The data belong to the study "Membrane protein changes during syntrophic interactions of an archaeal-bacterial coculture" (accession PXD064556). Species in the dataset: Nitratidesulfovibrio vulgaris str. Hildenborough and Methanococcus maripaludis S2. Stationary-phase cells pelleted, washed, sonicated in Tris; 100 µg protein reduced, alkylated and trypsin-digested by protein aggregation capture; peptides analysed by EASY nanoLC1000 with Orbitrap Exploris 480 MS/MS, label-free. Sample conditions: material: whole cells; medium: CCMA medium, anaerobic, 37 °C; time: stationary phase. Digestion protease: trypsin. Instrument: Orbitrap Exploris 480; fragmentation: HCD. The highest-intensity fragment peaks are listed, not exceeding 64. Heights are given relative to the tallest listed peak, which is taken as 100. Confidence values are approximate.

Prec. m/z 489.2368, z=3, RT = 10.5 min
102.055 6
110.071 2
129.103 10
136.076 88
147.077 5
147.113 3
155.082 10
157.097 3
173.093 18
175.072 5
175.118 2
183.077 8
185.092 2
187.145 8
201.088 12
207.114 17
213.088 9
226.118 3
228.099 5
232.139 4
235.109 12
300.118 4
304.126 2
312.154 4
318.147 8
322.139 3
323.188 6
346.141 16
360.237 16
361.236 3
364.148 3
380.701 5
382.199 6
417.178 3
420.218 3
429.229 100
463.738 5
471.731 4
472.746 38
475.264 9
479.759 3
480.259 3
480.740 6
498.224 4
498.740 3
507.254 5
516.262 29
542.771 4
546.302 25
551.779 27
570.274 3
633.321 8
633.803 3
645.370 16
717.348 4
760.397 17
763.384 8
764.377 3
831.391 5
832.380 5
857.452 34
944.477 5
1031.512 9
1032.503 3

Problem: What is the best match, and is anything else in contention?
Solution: EAYASSPDVADKGR
Assignment confidence: 99%

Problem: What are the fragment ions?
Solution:
| m/z | ion |
|---|---|
| 102.055 | a1 |
| 136.076 | immonium Y |
| 147.077 | int(SS-CO) |
| 157.097 | int(SP-CO) |
| 173.093 | a2 |
| 175.072 | int(SS) |
| 175.118 | y1 |
| 183.077 | b2-H2O |
| 185.092 | int(SP) |
| 201.088 | b2 |
| 207.114 | int(AY-CO) |
| 213.088 | int(PD) |
| 232.139 | y2 |
| 235.109 | int(AY) |
| 300.118 | int(SPD) |
| 312.154 | int(PDV) |
| 322.139 | int(YAS) |
| 323.188 | y6++ |
| 346.141 | b3-H2O |
| 360.237 | y3 |
| 364.148 | b3 |
| 380.701 | y7++ |
| 417.178 | b4-H2O |
| 429.229 | y8++ |
| 463.738 | y9-H2O++ |
| 472.746 | y9++ |
| 475.264 | y4 |
| 498.224 | int(PDVAD) |
| 507.254 | y10-H2O++ |
| 516.262 | y10++ |
| 542.771 | y11-H2O++ |
| 546.302 | y5 |
| 551.779 | y11++ |
| 645.370 | y6 |
| 760.397 | y7 |
| 857.452 | y8 |
| 944.477 | y9 |
| 1031.512 | y10 |

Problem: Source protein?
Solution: Transcription antitermination protein NusB (nusB, Q72CT6, Nitratidesulfovibrio vulgaris), residues 36 to 49.

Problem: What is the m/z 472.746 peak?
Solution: The signal at m/z 472.746 corresponds to y9++, namely the last 9 residues (SPDVADKGR), charge 2+.

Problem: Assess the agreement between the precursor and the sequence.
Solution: The calculated value is m/z 489.2354, and the resulting error is +2.8 ppm.